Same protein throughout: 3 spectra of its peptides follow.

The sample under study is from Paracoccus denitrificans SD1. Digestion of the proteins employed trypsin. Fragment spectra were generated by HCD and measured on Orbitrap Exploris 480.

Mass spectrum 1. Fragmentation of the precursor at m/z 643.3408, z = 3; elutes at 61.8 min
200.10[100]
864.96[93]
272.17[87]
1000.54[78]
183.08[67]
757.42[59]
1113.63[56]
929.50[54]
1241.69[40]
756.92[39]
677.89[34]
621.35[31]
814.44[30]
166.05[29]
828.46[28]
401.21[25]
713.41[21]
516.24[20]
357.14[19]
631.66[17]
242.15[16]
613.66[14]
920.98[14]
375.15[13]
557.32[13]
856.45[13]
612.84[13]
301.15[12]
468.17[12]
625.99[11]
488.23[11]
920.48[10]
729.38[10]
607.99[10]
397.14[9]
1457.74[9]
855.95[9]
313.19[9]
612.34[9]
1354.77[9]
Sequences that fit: {"AQTDSALQLATALKDEPR": "almost certain, 99%"}
Fragment matches: b2-NH3 = 183.08, b2 = 200.10, int(LQ) = 242.15, y2 = 272.17, b3 = 301.15, int(ALQ) = 313.19, int(TDSA) = 375.15, y3 = 401.21, y4 = 516.24, y10++ = 557.32, y11-H2O++ = 612.34, y11-NH3++ = 612.84, y11++ = 621.35, y12++ = 677.89, y13++ = 713.41, y14++ = 756.92, y6 = 757.42, y15++ = 814.44, y7 = 828.46, y16-H2O++ = 855.95, y16-H2O++ isotope = 856.45, y16++ = 864.96, y17-NH3++ = 920.48, y17-NH3++ isotope = 920.98, y8 = 929.50, y9 = 1000.54, y10 = 1113.63, y11 = 1241.69, y12 = 1354.77

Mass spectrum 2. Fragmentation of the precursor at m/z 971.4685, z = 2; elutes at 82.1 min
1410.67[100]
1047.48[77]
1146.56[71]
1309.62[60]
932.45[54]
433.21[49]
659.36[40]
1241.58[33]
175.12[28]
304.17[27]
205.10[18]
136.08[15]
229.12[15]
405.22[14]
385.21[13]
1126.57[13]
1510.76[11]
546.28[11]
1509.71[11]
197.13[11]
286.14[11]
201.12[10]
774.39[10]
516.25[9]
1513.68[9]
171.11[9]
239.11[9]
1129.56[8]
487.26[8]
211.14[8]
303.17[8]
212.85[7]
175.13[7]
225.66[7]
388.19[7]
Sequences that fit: {"FGVEVTYVDGTDLGQWR": "almost certain, 99%"}
Fragment matches: imm Y = 136.08, int(LG) = 171.11, y1 = 175.12, int(VT) = 201.12, b2 = 205.10, int(VE) = 229.12, int(GVE) = 286.14, b3 = 304.17, int(GVEV) = 385.21, a4 = 405.22, b4 = 433.21, y4 = 546.28, y5 = 659.36, y6 = 774.39, y8 = 932.45, y9 = 1047.48, y10 = 1146.56, y11 = 1309.62, y12 = 1410.67

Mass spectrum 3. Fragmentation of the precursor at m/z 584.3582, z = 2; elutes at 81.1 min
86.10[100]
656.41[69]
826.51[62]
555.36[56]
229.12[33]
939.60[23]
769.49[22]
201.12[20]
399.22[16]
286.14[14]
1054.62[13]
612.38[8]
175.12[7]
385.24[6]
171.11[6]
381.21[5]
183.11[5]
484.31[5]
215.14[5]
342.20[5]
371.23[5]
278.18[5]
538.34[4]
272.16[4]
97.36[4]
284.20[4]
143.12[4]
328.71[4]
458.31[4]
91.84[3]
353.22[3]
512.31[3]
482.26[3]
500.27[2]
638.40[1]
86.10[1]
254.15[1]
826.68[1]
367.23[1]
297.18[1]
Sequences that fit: {"LDLGITPGLLR": "almost certain, 99%"}
Fragment matches: imm L/I = 86.10, int(LG-CO) = 143.12, int(LG) = 171.11, y1 = 175.12, a2 = 201.12, int(IT) = 215.14, b2 = 229.12, int(GIT-H2O) = 254.15, int(GIT) = 272.16, y5++ = 278.18, int(LGI) = 284.20, int(DLG) = 286.14, y6++ = 328.71, b3 = 342.20, a4 = 371.23, b4-H2O = 381.21, int(LGIT) = 385.24, b4 = 399.22, y4 = 458.31, a5 = 484.31, b5 = 512.31, y5-NH3 = 538.34, y5 = 555.36, y6-H2O = 638.40, y6 = 656.41, y7 = 769.49, y8 = 826.51, y9 = 939.60, y10 = 1054.62

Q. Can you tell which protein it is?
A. O-succinylhomoserine sulfhydrylase (metZ, A1BA18).

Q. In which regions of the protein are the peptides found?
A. FGVEVTYVDGTDLGQWR (133-149), AQTDSALQLATALKDEPR (272-289), LDLGITPGLLR (368-378).

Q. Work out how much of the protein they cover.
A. The covered part amounts to 46 of 398 residues (12%).